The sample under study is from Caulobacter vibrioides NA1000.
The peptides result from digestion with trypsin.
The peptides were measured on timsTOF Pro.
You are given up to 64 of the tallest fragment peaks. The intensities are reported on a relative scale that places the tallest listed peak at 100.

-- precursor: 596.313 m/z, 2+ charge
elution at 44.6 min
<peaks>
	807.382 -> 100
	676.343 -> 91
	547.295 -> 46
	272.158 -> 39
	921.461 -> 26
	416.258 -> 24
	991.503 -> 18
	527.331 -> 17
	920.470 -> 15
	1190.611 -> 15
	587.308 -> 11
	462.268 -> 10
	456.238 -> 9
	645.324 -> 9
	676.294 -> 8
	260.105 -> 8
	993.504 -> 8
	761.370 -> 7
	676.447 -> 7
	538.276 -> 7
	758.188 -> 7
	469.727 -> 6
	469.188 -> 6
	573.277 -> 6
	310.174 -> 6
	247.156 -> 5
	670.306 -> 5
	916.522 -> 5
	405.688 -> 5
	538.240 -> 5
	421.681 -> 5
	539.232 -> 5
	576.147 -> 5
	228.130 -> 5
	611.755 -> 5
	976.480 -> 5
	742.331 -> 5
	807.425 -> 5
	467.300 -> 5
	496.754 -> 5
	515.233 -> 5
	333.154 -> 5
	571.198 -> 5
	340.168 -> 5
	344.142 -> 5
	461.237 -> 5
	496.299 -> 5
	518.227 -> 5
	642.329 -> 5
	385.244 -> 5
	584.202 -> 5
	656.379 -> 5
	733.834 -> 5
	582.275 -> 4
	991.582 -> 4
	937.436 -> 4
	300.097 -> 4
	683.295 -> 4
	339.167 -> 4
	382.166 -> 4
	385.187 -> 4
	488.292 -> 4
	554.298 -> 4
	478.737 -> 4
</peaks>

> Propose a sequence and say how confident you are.
  SLALMQ[Deamidated]MGAIR: confident, 99%

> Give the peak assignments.
260.105: int MGA | 272.158: b3 | 385.244: b4 | 416.258: y4 | 547.295: y5 | 587.308: parent-H2O++ | 645.324: b6 | 676.343: y6 | 807.382: y7 | 920.470: y8 | 991.503: y9

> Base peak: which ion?
The peak at m/z 807.382 is assigned to y7, which represents the last 7 residues (MQMGAIR), charge 1+.

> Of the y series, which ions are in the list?
y4, y5, y6, y7, y8 and y9.